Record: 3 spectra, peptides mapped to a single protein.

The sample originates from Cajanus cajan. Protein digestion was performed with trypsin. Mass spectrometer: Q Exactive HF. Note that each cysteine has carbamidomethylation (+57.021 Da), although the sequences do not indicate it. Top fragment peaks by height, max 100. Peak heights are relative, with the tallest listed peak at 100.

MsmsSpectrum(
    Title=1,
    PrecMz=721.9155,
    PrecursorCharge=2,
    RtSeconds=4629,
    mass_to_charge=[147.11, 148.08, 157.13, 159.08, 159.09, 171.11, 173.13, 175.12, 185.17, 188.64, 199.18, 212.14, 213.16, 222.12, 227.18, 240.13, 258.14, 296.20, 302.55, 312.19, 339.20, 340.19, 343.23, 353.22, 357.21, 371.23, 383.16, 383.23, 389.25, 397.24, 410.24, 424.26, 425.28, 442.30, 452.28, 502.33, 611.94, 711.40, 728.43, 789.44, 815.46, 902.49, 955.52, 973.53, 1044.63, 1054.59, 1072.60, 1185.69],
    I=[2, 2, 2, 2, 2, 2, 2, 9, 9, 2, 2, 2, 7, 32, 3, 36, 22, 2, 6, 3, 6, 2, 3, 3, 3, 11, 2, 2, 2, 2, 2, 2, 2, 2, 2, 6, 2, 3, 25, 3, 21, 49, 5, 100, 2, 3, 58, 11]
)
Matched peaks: {"y1 +R": 175.12, "y3 +LT": 389.25, "y4 +I": 502.33, "y6 +PE": 728.43, "y7 +S": 815.46, "y8 +S": 902.49, "y9 +A": 973.53, "y10 +V": 1072.60, "y11 +L": 1185.69, "b3 +GSI": 258.14, "b4 +L": 371.23, "b11": 1054.59, "y6-NH3": 711.40, "y9-H2O": 955.52, "b3-H2O": 240.13, "b4-H2O": 353.22, "b5-H2O": 452.28, "a4": 343.23, "AS internal": 159.08, "VA internal": 171.11, "LV-CO internal": 185.17, "IL-CO internal": 199.18, "LV internal": 213.16, "IL internal": 227.18, "PEI internal": 340.19}
Sequence: GSILVASSPEILTR (near certain)

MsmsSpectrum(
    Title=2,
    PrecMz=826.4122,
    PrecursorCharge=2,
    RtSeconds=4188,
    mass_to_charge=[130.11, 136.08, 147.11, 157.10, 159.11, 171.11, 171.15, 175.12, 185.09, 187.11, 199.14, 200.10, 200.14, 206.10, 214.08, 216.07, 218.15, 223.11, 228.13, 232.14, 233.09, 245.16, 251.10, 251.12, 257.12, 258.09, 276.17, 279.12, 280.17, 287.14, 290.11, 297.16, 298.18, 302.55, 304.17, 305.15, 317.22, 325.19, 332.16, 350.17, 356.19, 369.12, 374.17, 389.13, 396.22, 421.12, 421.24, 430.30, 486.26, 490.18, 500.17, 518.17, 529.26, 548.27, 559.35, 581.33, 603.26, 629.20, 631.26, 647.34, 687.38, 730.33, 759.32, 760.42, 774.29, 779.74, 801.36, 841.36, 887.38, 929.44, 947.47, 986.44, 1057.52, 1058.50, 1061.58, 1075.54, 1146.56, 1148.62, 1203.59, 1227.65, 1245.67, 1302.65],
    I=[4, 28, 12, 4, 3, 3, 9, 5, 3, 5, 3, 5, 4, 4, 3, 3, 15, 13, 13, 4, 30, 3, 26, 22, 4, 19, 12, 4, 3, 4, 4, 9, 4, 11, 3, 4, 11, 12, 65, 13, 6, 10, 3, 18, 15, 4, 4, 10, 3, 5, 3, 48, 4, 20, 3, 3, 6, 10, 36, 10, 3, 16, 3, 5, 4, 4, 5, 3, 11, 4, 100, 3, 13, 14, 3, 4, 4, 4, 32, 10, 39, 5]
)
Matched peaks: {"y1 +K": 147.11, "y2 +A": 218.15, "y3 +V": 317.22, "y4 +I": 430.30, "y5 +E": 559.35, "y8 +PCM": 947.47, "y10 +AQ": 1146.56, "y11 +G": 1203.59, "y12 +V": 1302.65, "b2 +YS": 251.10, "b3 +V": 350.17, "y2-H2O": 200.14, "y9-H2O": 1057.52, "y9-NH3": 1058.50, "y9-H2O²⁺": 529.26, "b2-H2O": 233.09, "b3-H2O": 332.16, "a2": 223.11, "VG internal": 157.10, "SV-CO internal": 159.11, "VA internal": 171.11, "VV-CO internal": 171.15, "SV internal": 187.11, "VV internal": 199.14, "AQ internal": 200.10, "VGA internal": 228.13, "GAQ internal": 257.12, "PC internal": 258.09, "AQP internal": 297.16, "VGAQ internal": 356.19, "MEI internal": 374.17, "PCM internal": 389.13, "CME internal": 421.12, "PCME internal": 518.17, "PCMEI internal": 631.26, "PCMEIV internal": 730.33, "Y immonium": 136.08}
Sequence: YSVVGAQPCMEIVAK (near certain)
Probable second peptide in the scan: MFKPSLSTIVGENTK (2+, m/z 826.44): b2 279.12, y5 548.27, y6 647.34, y7 760.42, y10 1061.58, y11 1148.62, y12 1245.67

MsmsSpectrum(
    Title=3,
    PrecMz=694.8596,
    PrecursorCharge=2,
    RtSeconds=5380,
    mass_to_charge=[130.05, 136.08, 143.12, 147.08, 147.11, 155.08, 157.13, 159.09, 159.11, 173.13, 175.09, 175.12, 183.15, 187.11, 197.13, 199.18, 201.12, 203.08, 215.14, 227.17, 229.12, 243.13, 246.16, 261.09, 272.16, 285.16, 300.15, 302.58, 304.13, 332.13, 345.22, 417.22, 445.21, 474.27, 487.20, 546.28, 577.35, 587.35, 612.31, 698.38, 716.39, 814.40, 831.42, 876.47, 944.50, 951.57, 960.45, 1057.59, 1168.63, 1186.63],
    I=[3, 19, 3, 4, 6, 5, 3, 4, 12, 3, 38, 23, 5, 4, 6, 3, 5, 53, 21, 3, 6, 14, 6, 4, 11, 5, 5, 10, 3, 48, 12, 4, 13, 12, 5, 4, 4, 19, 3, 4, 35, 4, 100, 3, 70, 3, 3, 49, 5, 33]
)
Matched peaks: {"y1 +R": 175.12, "y2 +A": 246.16, "y3 +V": 345.22, "y4 +E": 474.27, "y5 +L": 587.35, "y6 +E": 716.39, "y7 +D": 831.42, "y8 +I": 944.50, "y9 +L": 1057.59, "y10 +E": 1186.63, "b2 +AM": 203.08, "b3 +E": 332.13, "b4 +L": 445.21, "y6-H2O": 698.38, "y7-NH3": 814.40, "y10-H2O": 1168.63, "a2": 175.09, "a3": 304.13, "a4": 417.22, "LI-CO internal": 199.18, "ID-CO internal": 201.12, "EL-CO internal": 215.14, "LI internal": 227.17, "ID internal": 229.12, "EL internal": 243.13, "ME internal": 261.09, "EVA internal": 300.15, "DELE internal": 487.20}
Sequence: AMELIDELEVAR (near certain)

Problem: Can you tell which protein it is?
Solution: anthranilate synthase (KK1_008417, A0A151TQB5).

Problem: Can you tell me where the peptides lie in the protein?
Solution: YSVVGAQPCMEIVAK (108-122), GSILVASSPEILTR (315-328), AMELIDELEVAR (441-452).

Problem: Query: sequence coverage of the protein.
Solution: A total of 41 of 545 residues (8%).